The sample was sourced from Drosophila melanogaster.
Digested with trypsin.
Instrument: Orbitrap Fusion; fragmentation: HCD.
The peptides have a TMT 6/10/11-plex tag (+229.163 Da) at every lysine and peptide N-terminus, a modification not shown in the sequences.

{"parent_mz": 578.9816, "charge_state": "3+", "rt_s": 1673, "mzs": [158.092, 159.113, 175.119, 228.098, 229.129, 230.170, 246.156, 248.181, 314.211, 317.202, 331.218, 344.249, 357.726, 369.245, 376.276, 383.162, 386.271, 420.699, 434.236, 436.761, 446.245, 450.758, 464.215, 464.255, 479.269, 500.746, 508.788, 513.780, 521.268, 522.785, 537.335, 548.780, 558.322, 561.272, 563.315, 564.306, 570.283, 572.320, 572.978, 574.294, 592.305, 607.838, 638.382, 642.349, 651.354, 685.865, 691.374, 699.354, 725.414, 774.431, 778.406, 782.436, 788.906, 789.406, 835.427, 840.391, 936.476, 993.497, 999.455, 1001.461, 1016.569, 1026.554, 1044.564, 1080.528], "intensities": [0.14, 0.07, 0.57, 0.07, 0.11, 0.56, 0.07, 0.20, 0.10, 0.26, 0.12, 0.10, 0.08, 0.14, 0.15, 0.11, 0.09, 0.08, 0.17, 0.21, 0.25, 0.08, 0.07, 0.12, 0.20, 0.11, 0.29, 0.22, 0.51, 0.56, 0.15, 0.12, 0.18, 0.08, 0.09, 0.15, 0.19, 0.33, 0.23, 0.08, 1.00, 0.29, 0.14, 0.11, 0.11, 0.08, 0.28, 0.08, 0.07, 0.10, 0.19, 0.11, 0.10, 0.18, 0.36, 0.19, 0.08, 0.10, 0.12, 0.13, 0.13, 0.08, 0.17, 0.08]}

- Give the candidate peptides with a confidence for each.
  RPATSGTGSVASSTAR - confident, 99%

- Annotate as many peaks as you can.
  158.092  y1-NH3
175.119  y1
229.129  y2-NH3
230.170  whole tag
246.156  y2
386.271  b1
434.236  y4
450.758  b7++
479.269  b8++
513.780  b9-H2O++
521.268  y5
522.785  b9++
537.335  b3-NH3
563.315  b10-H2O++
572.320  b10++
572.978  prec-H2O+++
574.294  y6-H2O
592.305  y6
607.838  b11++
638.382  b4-NH3
642.349  b12-H2O++
651.354  b12++
685.865  b13-H2O++
691.374  y7
725.414  b5-NH3
778.406  y8
782.436  b6-NH3
835.427  y9
936.476  y10
993.497  y11
1016.569  a9
1026.554  b9-H2O
1044.564  b9
1080.528  y12

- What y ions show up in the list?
  y1, y2, y4, y5, y6, y7, y8, y9, y10, y11 and y12.